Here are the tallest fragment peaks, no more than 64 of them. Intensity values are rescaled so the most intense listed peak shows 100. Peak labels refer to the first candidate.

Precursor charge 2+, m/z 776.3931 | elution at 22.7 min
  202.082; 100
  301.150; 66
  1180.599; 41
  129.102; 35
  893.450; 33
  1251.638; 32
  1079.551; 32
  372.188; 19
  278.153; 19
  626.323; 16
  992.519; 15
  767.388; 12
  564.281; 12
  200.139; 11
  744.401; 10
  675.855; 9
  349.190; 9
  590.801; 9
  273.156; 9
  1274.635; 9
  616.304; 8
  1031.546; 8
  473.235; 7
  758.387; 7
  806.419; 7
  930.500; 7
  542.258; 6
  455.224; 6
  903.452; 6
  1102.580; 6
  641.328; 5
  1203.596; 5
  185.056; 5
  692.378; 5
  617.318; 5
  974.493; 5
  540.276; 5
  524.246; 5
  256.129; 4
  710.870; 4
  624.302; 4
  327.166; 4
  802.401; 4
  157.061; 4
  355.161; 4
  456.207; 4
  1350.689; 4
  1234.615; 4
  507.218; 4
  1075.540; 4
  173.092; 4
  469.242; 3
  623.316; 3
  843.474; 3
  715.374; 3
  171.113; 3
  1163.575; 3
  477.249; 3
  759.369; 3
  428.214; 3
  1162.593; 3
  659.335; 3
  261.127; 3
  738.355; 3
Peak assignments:
mz,ion
278.153,y2 +KM
349.190,y3 +A
477.249,y4 +Q
564.281,y5 +S
692.378,y6 +K
806.419,y7 +N
893.450,y8 +S
992.519,y9 +V
1079.551,y10 +S
540.276,y10++
1180.599,y11 +T
590.801,y11++
1251.638,y12 +A
626.323,y12++
675.855,y13++ +V
202.082,b2 +SN
301.150,b3 +V
372.188,b4 +A
473.235,b5 +T
659.335,b7 +SV
1075.540,b11
1203.596,b12 +Q
1274.635,b13 +A
261.127,y2-NH3
1162.593,y11-H2O
1163.575,y11-NH3
1234.615,y12-NH3
617.318,y12-H2O++
185.056,b2-NH3
355.161,b4-NH3
455.224,b5-H2O
456.207,b5-NH3
542.258,b6-H2O
641.328,b7-H2O
273.156,a3
767.388,parent-H2O++
171.113,int(VA)
173.092,int(AT)
200.139,int(AK)
Likeliest peptide: SNVATSVSNKSQAKM [99%]
Modifications: none | Molecular formula: C62H110N20O24S | Calculated monoisotopic mass: 1550.7723 Da | Precursor mass error: -0.4 ppm | Matched intensity: 79% | Bond coverage: 12 of 14 | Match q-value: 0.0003 | From protein: Vesicular inhibitory amino acid transporter (SLC32A1, Q9H598) | Position in protein: 10-24 | Species: Homo sapiens | Residues whose order the peaks leave open: S1-N2, K14-M15

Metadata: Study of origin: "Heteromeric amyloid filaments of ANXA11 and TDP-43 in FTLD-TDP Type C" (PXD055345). Organism of origin: Homo sapiens. Experimental condition: material: prefrontal cortex, sarkosyl-insoluble filament extract; clinical group: FTLD-TDP type C; extract: sarkosyl-insoluble, chymotrypsin digest; fraction: 2. Proteolytic enzyme: chymotrypsin. MS/MS on Q Exactive Plus, fragmentation by HCD.